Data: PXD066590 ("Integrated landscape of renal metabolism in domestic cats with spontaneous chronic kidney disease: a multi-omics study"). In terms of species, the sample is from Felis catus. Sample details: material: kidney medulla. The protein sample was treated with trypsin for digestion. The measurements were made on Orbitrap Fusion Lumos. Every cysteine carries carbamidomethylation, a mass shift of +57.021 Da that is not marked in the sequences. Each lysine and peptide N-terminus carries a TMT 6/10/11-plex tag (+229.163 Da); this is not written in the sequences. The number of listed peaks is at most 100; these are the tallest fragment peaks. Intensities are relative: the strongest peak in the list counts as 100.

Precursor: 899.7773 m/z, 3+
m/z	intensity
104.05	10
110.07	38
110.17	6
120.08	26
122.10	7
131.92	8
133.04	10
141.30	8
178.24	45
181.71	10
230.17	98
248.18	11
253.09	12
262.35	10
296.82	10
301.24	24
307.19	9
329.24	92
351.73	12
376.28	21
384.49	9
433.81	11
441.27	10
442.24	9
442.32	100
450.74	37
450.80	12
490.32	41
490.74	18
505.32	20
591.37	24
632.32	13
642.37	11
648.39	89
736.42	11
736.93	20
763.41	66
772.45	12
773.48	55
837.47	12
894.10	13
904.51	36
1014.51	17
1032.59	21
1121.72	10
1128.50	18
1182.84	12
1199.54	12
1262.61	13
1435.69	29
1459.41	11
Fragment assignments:
* 104.05 = imm. M
* 110.07 = imm. H
* 120.08 = imm. F
* 133.04 = imm. C(cam)
* 230.17 = tag ion
* 253.09 = internal HN(+0.98)
* 301.24 = a1
* 329.24 = b1
* 376.28 = y1
* 442.32 = b2
* 450.74 = y7^2
* 490.32 = y3
* 591.37 = y4
* 648.39 = y5
* 763.41 = y6
* 773.48 = b5
* 894.10 = parent-17^3
* 904.51 = b6
* 1014.51 = y8
* 1128.50 = y19^2
* 1435.69 = b11
Proposed peptide: VIPSFMCQAGDFTNHN(+0.98)GTGGK (high)
Mods: deamidation on N16
Calculated monoisotopic mass: 2696.3093 Da
Precursor mass error: +0.3 ppm
Organism: Felis catus
Neutral mass: 2696.310 Da
Order taken from the database: P3-F5, C7-D11, F12-T13